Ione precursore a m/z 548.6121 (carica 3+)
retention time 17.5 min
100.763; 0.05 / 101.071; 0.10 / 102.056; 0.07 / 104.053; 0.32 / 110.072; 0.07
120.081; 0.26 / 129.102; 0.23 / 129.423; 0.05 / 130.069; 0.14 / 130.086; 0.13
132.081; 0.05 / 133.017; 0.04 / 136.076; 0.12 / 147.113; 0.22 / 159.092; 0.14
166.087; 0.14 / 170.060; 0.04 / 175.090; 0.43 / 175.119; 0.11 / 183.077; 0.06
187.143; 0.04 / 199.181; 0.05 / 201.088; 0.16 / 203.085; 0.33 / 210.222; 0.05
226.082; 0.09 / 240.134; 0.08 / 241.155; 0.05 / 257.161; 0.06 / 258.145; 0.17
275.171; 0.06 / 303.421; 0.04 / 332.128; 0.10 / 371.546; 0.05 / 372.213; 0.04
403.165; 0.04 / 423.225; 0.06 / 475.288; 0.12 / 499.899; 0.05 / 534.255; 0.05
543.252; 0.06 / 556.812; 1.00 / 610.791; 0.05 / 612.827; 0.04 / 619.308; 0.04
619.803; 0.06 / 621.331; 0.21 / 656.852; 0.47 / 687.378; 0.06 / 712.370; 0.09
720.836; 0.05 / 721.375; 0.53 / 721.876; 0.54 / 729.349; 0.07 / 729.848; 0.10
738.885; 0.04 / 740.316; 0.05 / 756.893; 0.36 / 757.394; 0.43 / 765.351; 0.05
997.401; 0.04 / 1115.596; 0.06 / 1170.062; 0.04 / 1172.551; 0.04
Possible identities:
  MAEAEPATRPTGASVR (0.90)
Elemental formula: C67H114N22O24S
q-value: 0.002
Protein match: Uncharacterized protein Rv2197c (Rv2197c, P9WLI9)
Location: 90-105
Observed mass: 1642.814 Da
Fragment assignments:
* 556.812 = y11++
* 721.876 = y14++ iso1
* 721.375 = y14++
* 656.852 = y13++
* 175.090 = a2+
* 757.394 = y15++ iso1
* 756.893 = y15++
* 203.085 = b2+
* 104.053 = imm(M)
* 621.331 = y12++
* 258.145 = internal ASV
* 201.088 = internal AE
* 175.119 = y1+
* 332.128 = b3+
* 712.370 = y14-H2O++
* 240.134 = internal ASV-H2O
* 102.056 = imm(E)
* 687.378 = y7+
* 183.077 = internal AE-H2O
* 257.161 = y2-NH3+
* 403.165 = b4+

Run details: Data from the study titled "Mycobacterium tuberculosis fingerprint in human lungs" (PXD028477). Species in the dataset: Homo sapiens and Mycobacterium tuberculosis H37Rv. Recorded for this sample: material: exhaled breath condensate; extract: total protein, trypsin digest. The proteins had been digested by trypsin. The data come from Q Exactive HF-X.